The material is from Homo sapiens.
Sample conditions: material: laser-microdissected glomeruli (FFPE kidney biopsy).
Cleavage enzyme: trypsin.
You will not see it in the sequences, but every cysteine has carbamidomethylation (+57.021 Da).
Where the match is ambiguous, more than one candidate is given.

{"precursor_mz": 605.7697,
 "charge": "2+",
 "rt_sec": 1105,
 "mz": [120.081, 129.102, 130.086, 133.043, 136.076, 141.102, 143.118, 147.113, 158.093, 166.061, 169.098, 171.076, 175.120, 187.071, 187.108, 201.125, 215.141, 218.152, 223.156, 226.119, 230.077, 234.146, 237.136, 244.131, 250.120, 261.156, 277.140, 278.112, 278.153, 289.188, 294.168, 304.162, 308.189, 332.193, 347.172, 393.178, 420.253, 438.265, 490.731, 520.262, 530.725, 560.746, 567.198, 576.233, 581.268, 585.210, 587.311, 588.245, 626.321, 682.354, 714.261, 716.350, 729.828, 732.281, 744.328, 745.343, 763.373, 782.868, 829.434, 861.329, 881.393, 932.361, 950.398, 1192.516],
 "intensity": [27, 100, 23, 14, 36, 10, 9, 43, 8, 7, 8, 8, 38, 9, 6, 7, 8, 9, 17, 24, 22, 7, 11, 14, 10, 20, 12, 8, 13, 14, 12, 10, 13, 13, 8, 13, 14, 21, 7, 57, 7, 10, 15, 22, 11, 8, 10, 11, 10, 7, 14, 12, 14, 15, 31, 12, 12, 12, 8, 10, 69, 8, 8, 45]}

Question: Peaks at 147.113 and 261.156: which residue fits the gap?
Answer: The residue mass of asparagine (N) is 114.043, which matches the gap of 114.043.

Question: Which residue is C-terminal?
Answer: Lysine (K)

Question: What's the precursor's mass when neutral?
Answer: 1209.525 Da, from (m/z − 1.00728) × 2.

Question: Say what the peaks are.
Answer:
147.113: y1 +K
261.156: y2 +N
332.193: y3 +A
187.071: b2 +Q[+0.9840]G
585.210: b5 +TCH
732.281: b6 +F
129.102: y1-H2O
130.086: y1-NH3
244.131: y2-NH3
567.198: b5-H2O
714.261: b6-H2O
861.329: b7-H2O
120.081: F immonium
133.043: C(cam) immonium

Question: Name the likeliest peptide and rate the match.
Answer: Q[+0.9840]GTCHFFANK [very strong, 98%]

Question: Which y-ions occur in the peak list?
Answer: y1, y2 and y3.